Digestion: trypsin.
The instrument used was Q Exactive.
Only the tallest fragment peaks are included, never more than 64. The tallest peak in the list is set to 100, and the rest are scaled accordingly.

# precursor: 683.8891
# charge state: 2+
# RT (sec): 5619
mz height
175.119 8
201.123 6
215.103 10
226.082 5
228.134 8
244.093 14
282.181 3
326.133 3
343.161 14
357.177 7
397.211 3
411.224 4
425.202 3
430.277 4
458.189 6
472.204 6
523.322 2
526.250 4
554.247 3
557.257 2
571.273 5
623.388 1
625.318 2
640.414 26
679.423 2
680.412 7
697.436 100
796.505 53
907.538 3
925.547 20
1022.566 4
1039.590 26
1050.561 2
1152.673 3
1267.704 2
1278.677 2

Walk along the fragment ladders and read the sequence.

At charge 2+, a precursor m/z of 683.8891 gives a neutral mass of 1365.764 Da.

y ladder as read from the C-terminus, with water plus a proton (19.018) as the base:
y1 175.119: +156.101 = R
y ion 430.277: +255.158 = a mass that would fit R + V
y ion 640.414: +210.137 = a mass that would fit L/I + P
y ion 697.436: +57.022 = G
y ion 796.505: +99.069 = V
y ion 925.547: +129.042 = E
y ion 1039.590: +114.043 = N
y ion 1152.673: +113.083 = L/I
y ion 1267.704: +115.031 = D
Between the last y ion and the whole peptide (MH+): 99.07 = V

With a proton (1.007) as the starting point, the b ladder from the N-terminus reads:
b2 215.103: +214.096 = a mass that would fit D + V
b ion 571.273: +356.170 = an open gap

So far the sequence reads VDLNEVG<210.137><255.158>R, with masses in place of the unread parts. L stands for leucine or isoleucine, which have the same mass.

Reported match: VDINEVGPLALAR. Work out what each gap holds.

PL weighs 210.137, for the gap of 210.137.
ALA weighs 255.158, for the gap of 255.158.
Peptide mass: 1365.762 Da (calculated).

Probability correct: 99%
Ion assignments: 175.119: y1; 215.103: b2; 226.082: internal NE-H2O; 228.134: internal IN; 244.093: internal NE; 282.181: internal PLA; 343.161: internal DIN; 357.177: internal INE; 425.202: b4-NH3; 430.277: y4; 472.204: internal DINE; 554.247: b5-NH3; 571.273: b5; 623.388: y6-NH3; 640.414: y6; 680.412: y7-NH3; 697.436: y7; 796.505: y8; 907.538: y9-H2O; 925.547: y9; 1022.566: y10-NH3; 1039.590: y10; 1152.673: y11; 1267.704: y12